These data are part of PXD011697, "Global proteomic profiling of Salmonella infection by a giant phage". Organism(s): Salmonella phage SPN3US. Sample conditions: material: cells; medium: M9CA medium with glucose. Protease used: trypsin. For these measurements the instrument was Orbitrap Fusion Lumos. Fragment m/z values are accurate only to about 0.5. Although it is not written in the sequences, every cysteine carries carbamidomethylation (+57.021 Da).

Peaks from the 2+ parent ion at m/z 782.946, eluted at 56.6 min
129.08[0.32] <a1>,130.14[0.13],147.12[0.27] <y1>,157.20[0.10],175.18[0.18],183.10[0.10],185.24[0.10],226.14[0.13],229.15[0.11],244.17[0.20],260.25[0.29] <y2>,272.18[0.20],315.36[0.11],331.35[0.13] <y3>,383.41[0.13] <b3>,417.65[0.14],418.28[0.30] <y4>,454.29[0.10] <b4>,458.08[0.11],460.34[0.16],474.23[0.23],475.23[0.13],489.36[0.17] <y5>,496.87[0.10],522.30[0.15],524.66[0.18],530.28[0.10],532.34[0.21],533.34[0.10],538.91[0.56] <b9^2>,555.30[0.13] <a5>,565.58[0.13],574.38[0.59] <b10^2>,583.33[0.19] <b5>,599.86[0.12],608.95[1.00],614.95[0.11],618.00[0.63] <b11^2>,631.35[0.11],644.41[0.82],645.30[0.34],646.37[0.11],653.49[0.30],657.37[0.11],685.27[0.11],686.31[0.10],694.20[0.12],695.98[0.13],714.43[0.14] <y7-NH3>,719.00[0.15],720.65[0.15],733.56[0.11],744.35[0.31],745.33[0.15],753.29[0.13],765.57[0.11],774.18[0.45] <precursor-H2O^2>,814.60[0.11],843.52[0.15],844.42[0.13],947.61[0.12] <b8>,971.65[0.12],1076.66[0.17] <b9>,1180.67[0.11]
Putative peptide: RLLAEHNLEASAIK
Assignment confidence: almost certain, 99%
Chemical formula: C68H117N21O21 | Theoretical neutral mass: 1563.8733 Da | Neutral mass: 1563.877 Da | Order taken from the database: R1-L3, H6-L8